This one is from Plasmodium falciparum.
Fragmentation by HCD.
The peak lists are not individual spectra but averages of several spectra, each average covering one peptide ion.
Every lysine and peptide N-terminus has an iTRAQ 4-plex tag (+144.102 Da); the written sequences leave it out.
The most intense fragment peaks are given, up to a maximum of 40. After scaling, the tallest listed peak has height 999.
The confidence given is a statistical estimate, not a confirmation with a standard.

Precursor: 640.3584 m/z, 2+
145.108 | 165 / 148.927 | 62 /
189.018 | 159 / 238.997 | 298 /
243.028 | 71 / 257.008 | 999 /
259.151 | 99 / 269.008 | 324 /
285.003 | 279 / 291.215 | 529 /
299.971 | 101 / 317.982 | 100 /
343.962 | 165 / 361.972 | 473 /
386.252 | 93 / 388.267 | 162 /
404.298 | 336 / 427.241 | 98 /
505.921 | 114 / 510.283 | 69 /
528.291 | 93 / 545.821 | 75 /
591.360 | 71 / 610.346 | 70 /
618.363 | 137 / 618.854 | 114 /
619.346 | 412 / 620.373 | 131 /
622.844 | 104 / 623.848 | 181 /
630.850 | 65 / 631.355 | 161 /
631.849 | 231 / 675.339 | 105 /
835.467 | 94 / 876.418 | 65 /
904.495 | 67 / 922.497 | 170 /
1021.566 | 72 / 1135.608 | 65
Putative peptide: NVSTNSEIK, 0.99
Mods: only the fixed ones; Chemical formula: C48[13C]6H94N14[15N]2O19; Intensity explained: 31%; Backbone bonds with an ion: 6 of 8
Peaks accounted for:
145.108 | 165 = intact tag / 148.927 | 62 = ? /
189.018 | 159 = ? / 238.997 | 298 = ? /
243.028 | 71 = ? / 257.008 | 999 = ? /
259.151 | 99 = b1 / 269.008 | 324 = ? /
285.003 | 279 = ? / 291.215 | 529 = y1 /
299.971 | 101 = ? / 317.982 | 100 = ? /
343.962 | 165 = ? / 361.972 | 473 = ? /
386.252 | 93 = ? / 388.267 | 162 = ? /
404.298 | 336 = y2 / 427.241 | 98 = b3-H2O /
505.921 | 114 = ? / 510.283 | 69 = ? /
528.291 | 93 = b4-H2O / 545.821 | 75 = ? /
591.360 | 71 = ? / 610.346 | 70 = ? /
618.363 | 137 = ? / 618.854 | 114 = ? /
619.346 | 412 = ? / 620.373 | 131 = y4 /
622.844 | 104 = ? / 623.848 | 181 = ? /
630.850 | 65 = ? / 631.355 | 161 = p-H2O^2+ /
631.849 | 231 = p-NH3^2+ / 675.339 | 105 = ? /
835.467 | 94 = y6 / 876.418 | 65 = b7 /
904.495 | 67 = ? / 922.497 | 170 = y7 /
1021.566 | 72 = y8 / 1135.608 | 65 = ?